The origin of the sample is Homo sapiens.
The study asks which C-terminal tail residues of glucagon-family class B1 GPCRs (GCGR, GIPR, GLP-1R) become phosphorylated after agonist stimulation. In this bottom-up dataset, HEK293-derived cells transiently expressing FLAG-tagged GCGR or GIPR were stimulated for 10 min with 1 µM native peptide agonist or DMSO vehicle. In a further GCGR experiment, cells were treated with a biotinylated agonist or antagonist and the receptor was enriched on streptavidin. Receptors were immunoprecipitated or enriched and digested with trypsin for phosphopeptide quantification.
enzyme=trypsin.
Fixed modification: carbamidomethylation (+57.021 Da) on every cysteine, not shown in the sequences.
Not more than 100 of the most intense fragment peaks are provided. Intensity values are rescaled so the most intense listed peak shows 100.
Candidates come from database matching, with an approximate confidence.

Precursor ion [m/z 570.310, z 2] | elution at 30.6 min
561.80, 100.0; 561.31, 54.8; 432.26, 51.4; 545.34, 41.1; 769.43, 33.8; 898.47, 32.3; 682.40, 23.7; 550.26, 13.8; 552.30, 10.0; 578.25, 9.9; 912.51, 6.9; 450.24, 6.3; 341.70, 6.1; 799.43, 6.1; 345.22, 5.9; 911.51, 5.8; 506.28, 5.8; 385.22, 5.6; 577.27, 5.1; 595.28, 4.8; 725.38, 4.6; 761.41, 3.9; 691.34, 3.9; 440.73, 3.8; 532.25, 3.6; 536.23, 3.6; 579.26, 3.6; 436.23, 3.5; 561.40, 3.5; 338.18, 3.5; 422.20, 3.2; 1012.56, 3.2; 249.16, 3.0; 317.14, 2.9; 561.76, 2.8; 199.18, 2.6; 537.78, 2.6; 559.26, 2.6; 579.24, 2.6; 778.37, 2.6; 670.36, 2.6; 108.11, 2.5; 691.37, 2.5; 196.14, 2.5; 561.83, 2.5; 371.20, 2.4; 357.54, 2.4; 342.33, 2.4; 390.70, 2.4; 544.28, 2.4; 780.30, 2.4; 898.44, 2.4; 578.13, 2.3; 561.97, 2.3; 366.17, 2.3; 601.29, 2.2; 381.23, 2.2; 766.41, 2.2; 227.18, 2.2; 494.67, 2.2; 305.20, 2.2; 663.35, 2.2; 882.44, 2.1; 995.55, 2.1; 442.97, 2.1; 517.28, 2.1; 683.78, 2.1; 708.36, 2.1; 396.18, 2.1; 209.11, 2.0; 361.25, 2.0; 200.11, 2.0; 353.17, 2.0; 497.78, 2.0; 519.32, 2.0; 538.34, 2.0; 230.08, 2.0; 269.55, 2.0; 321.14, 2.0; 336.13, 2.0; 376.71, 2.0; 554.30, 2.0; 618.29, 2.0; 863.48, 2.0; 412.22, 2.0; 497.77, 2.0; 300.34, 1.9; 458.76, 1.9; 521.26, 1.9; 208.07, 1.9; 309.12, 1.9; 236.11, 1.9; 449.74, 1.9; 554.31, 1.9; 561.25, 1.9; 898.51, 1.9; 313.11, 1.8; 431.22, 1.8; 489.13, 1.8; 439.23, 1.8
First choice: QLESHLSLGR (very strong)
Mods: none | Molecular formula: C48H82N16O16 | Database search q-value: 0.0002 | Protein's organism: Homo sapiens | Residues the ladder does not order: L8-R10
Fragment matches: [(345.22, "y3"), (432.26, "y4"), (545.34, "y5"), (682.40, "y6"), (341.70, "y6^2"), (769.43, "y7"), (385.22, "y7^2"), (898.47, "y8"), (449.74, "y8^2"), (506.28, "y9^2"), (371.20, "b3"), (595.28, "b5"), (708.36, "b6"), (376.71, "y7-NH3^2"), (440.73, "y8-H2O^2"), (497.77, "y9-NH3^2"), (577.27, "b5-H2O"), (578.25, "b5-NH3"), (691.34, "b6-NH3"), (778.37, "b7-NH3"), (561.31, "precursor-H2O^2"), (561.80, "precursor-NH3^2"), (338.18, "SHL internal")]